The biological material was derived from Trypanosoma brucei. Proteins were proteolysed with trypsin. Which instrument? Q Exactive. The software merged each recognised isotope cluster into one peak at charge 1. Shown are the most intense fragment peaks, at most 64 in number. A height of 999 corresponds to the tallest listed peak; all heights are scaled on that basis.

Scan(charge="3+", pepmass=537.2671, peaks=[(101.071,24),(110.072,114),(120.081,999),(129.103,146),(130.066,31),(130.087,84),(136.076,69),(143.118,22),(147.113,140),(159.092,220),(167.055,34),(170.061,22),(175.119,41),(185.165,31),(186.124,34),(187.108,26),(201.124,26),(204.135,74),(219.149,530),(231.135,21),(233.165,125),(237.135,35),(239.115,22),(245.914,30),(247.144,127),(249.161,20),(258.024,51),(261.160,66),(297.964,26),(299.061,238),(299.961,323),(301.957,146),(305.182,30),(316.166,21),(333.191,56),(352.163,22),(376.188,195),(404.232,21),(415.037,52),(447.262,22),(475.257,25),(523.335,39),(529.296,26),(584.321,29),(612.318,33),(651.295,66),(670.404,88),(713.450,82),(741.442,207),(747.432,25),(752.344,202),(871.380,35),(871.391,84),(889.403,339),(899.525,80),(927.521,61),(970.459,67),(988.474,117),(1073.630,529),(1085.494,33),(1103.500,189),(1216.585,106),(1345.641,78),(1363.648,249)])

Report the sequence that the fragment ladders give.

The precursor ion at m/z 537.2671 carries charge 3+, so its neutral mass is 1608.779 Da.

y series from the C-terminal end, starting value H2O + H+ (19.018):
y1 147.113: +128.095 = K
y2 204.135: +57.022 = G
y3 305.182: +101.047 = T
y? 651.295: +346.113 = maybe C(+57.02) + W; order not shown
y? 752.344: +101.049 = T
y? 889.403: +137.059 = H
y? 988.474: +99.071 = V
y? 1103.500: +115.026 = D
y? 1216.585: +113.085 = L/I
y? 1363.648: +147.063 = F
Delta mass, final y ion to intact peptide (MH+): 246.14 = maybe F + V; order not shown

Combined: [gap 246.14]FLDVHT[gap 346.113]TGK. These steps give only the mass of each gap. Mass does not tell L from I, so L stands for either.

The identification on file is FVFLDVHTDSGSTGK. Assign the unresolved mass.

FV weighs 246.137, for the gap of 246.14.
DSGS weighs 346.112, for the gap of 346.113.
Calculated mass 1608.778 Da; observed 1608.779 Da.

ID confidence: 99%
Peak annotations: 120.08 (F immonium) | 219.15 (a2) | 889.40 (y9) | 1363.65 (y13) | 752.34 (y8) | 376.19 (FLD internal) | 1103.50 (y11) | 129.10 (y1-H2O) | 147.11 (y1) | 247.14 (b2) | 233.17 (FL-CO internal) | 988.47 (y10) | 110.07 (H immonium) | 1216.59 (y12) | 130.09 (y1-NH3) | 871.39 (y9-H2O) | 1345.64 (y13-H2O) | 204.14 (y2) | 970.46 (y10-H2O) | 261.16 (FL internal) | 651.30 (y7) | 237.14 (VH internal) | 186.12 (y2-H2O) | 1085.49 (y11-H2O) | 305.18 (y3) | 187.11 (y2-NH3) | 475.26 (VFLD internal) | 352.16 (DVH internal) | 239.12 (HT internal)